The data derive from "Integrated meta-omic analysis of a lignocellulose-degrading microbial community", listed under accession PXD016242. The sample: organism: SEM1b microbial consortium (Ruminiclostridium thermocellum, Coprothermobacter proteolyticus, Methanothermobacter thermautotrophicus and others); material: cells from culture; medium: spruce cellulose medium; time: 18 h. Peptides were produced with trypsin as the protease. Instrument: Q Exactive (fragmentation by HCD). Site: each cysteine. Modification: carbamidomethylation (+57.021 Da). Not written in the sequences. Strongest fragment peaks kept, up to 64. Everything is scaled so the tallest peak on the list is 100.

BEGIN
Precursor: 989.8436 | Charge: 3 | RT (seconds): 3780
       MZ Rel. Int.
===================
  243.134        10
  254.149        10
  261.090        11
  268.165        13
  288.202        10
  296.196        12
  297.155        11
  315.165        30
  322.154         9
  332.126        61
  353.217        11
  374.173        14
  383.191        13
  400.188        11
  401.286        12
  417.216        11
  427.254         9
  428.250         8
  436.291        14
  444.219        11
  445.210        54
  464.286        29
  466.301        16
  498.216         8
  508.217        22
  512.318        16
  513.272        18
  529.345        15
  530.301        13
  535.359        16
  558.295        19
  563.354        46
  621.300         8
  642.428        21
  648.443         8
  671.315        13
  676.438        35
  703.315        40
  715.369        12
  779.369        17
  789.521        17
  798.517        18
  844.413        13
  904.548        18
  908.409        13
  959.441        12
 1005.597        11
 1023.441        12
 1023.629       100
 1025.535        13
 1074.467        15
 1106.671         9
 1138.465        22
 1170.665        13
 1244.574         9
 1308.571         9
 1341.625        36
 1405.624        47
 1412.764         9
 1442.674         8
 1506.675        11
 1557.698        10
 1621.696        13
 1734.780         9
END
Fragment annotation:
* 322.154 = y2
* 508.217 = y4
* 621.300 = y5
* 779.369 = y7
* 908.409 = y8
* 1023.441 = y9
* 1138.465 = y10
* 1308.571 = y12
* 1405.624 = y13
* 703.315 = y13²⁺
* 1506.675 = y14
* 1621.696 = y15
* 1734.780 = y16
* 332.126 = b3
* 445.210 = b4
* 558.295 = b5
* 444.219 = y4-CH4SO
* 715.369 = y7-CH4SO
* 844.413 = y8-CH4SO
* 959.441 = y9-CH4SO
* 1074.467 = y10-CH4SO
* 1244.574 = y12-CH4SO
* 1341.625 = y13-CH4SO
* 671.315 = y13-CH4SO²⁺
* 1442.674 = y14-CH4SO
* 1557.698 = y15-CH4SO
* 417.216 = a4
* 530.301 = a5
* 254.149 = internal GPV
* 268.165 = internal PLG
* 296.196 = internal PVV
* 353.217 = internal GPVV
* 374.173 = internal MEL
* 383.191 = internal PGID
* 464.286 = internal PLGPV
* 498.216 = internal PGIDD
* 563.354 = internal PLGPVV
Call: AMELLPLGPVVIIDTPGIDDEGTLGEM(+15.99)R
Confidence: almost certain, 99%
Elemental formula: C129H215N31O44S2
Order not fixed by the main ion series: A1-E3, P6-I12, G17-I18, G22-T23, G25-E26, M27-R28